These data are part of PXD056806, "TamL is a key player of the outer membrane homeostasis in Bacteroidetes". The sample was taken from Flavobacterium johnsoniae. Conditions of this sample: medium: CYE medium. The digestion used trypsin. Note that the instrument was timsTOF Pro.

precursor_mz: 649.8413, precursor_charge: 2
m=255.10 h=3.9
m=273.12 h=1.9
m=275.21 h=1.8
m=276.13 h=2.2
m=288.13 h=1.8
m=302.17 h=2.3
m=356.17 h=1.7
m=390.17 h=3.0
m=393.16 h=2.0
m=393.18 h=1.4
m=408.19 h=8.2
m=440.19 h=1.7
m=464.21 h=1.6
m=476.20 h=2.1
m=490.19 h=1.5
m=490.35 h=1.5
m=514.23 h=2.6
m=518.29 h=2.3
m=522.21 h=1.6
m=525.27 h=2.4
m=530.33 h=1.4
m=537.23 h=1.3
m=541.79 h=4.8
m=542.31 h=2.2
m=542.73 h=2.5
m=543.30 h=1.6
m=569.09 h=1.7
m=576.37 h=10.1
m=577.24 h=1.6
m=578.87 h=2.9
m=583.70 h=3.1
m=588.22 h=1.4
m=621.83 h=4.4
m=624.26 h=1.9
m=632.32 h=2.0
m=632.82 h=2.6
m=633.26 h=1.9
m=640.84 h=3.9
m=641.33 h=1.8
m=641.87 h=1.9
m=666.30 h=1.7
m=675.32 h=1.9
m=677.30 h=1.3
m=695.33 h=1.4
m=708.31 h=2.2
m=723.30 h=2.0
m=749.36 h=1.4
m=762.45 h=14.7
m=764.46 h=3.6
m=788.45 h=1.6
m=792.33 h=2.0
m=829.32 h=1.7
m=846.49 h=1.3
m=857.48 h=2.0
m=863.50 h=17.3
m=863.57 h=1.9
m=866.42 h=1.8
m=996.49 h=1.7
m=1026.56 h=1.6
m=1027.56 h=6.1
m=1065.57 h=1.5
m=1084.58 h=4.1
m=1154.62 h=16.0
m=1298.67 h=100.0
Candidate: GSAGYTWSTLKK - 0.99
Molecular formula: C59H91N15O18
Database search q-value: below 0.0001
Source protein: Lipoprotein (SAMN05444388_105190, A0A1M5P0G1)
Position in protein: 48-59
Precursor neutral mass: 1297.668 Da
Order taken from the database: G1-S2, A3-G4, S8-L10
Ions assigned: 275.21 is y2, 576.37 is y5, 762.45 is y6, 863.50 is y7, 1026.56 is y8, 1154.62 is y10, 273.12 is b4, 537.23 is b6, 723.30 is b7, 1065.57 is y9-H2O, 792.33 is b8-H2O, 640.84 is prec-H2O^2, 1298.67 is prec, 302.17 is int STL, 393.18 is int AGYT